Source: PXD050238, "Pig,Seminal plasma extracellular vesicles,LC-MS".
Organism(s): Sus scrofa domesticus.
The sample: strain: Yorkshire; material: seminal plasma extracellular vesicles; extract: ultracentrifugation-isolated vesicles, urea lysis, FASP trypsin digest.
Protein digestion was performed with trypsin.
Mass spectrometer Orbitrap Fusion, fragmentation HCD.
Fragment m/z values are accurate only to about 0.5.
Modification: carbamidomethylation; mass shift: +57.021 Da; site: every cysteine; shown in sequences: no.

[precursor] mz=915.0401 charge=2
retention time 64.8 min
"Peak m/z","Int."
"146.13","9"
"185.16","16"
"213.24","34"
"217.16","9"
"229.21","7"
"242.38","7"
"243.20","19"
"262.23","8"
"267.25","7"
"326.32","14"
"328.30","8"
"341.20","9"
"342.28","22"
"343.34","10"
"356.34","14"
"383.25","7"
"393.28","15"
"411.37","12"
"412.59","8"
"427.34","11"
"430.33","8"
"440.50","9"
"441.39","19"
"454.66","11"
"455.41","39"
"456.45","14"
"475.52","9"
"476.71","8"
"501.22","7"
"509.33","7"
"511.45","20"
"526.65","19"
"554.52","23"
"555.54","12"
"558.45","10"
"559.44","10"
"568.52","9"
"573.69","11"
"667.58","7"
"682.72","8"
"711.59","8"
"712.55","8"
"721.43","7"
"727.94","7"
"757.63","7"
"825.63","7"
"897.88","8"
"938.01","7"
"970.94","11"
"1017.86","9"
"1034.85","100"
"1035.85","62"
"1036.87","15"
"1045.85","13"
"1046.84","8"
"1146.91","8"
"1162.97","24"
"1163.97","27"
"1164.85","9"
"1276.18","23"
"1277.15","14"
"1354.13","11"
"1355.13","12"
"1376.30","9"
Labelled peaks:
y9	1034.85
y9 iso1	1035.85
b4	455.41
b2	213.24
y10	1162.97
b5	554.52
y4	511.45
a5	526.65
a2	185.16
b4 iso1	456.45
b3	326.32
y3-18	356.34
a4	427.34
y6	711.59
b6	667.58
y2-17	229.21
Sequence: VLIEVLQPLIAEHQAR [confident]
PTMs: none; Calculated mass: 1828.0571 Da; Error: +4.7 ppm; Bonds covered: 8 of 15; Measured neutral mass: 1828.066 Da